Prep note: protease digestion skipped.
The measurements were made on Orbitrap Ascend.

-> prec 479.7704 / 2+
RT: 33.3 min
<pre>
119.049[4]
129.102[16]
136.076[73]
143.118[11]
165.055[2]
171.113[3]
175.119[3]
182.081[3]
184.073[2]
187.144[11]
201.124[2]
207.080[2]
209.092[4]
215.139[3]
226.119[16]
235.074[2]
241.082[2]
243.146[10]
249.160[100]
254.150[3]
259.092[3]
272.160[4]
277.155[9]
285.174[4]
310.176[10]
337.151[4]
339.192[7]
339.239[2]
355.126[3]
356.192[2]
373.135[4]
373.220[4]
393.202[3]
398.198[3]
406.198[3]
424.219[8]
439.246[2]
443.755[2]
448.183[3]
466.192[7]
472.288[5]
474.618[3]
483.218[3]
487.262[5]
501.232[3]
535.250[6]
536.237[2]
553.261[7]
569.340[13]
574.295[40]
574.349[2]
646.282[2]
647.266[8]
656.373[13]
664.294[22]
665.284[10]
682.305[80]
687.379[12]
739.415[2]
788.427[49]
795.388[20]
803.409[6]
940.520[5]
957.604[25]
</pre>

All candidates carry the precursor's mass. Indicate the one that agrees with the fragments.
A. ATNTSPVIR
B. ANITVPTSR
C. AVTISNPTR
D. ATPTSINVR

AVTISNPTR, choice C.

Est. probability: 0.99
Marked peaks: 175.119 [y1+] | 373.220 [y3+] | 487.262 [y4+] | 574.295 [y5+] | 687.379 [y6+] | 788.427 [y7+] | 171.113 [b2+] | 272.160 [b3+] | 356.192 [y3-NH3+] | 254.150 [b3-H2O+] | 143.118 [a2+]